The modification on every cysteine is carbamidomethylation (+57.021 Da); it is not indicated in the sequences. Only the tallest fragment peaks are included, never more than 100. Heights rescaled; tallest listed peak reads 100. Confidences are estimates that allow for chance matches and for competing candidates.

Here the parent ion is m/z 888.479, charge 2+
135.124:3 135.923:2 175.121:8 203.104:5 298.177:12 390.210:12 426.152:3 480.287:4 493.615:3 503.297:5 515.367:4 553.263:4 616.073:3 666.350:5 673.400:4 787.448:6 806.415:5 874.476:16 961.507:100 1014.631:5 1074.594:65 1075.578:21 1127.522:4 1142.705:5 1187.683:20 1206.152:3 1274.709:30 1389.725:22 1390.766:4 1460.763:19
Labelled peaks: y1 at 175.12 | y3 at 390.21 | y4 at 503.30 | y6 at 673.40 | y7 at 787.45 | y8 at 874.48 | y9 at 961.51 | y10 at 1074.59 | y11 at 1187.68 | y12 at 1274.71 | y13 at 1389.73 | y14 at 1460.76 | b2 at 203.10 | b3-18 at 298.18
Top hit: TTLADSLISSNGIISQR
Estimated probability: 0.99
Modified residues: none; Molecular formula: C74H130N22O28; Matched intensity: 81%; Observed mass: 1774.943 Da; Residues whose order the peaks leave open: G12-I13, S15-Q16

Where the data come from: The study covers Spodoptera frugiperda and Trichoplusia ni. The sample: strain: High Five; material: cells; extract: tryptic peptides, high pH reversed-phase prefractionated; method: MaxQuant Andromeda peak list, HCD FTMS. Digestion protease: trypsin. Fragment m/z values are singly charged equivalents where a charge could be assigned, and as recorded otherwise.